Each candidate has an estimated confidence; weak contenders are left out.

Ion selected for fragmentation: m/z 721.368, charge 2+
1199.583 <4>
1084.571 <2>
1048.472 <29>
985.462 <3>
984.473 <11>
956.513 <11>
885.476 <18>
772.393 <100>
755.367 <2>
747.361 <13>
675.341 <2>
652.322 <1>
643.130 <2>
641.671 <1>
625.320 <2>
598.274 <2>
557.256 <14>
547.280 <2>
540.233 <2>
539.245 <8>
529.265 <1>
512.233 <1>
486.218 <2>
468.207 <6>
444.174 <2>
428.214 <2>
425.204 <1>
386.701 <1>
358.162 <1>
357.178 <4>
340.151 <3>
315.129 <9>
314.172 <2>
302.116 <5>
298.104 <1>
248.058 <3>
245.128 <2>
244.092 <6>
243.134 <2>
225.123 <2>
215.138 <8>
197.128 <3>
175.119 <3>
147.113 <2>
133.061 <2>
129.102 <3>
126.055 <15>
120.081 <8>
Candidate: EIDQALPGASVE(cam)R (likely, 70%)
Measured neutral mass: 1440.721 Da
Assignments:
y1+: 175.12
a2+: 215.14
b2-H2O+: 225.12
b2+: 243.13
internal DQ: 244.09
internal DQA: 315.13
b3-H2O+: 340.15
internal IDQ: 357.18
b3+: 358.16
y7++: 386.70
internal IDQA: 428.21
b4-H2O+: 468.21
b4+: 486.22
b5-H2O+: 539.25
b5-NH3+: 540.23
y4+: 547.28
b5+: 557.26
y6+: 675.34
y7-NH3+: 755.37
y7+: 772.39
y8+: 885.48
y9+: 956.51
y10+: 1084.57

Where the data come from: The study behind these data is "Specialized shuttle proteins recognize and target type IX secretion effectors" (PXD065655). The analysed material came from Flavobacterium johnsoniae. Conditions of this sample: strain: CJ1827 (streptomycin-resistant derivative of ATCC 17061); material: cell lysate; medium: Casitone Yeast Extract (CYE); extract: anti-GFP co-immunoprecipitation after DSSO cross-linking. Digestion: trypsin. Acquisition instrument: Q Exactive Plus. Fragment m/z values are singly charged equivalents where a charge could be assigned, and as recorded otherwise.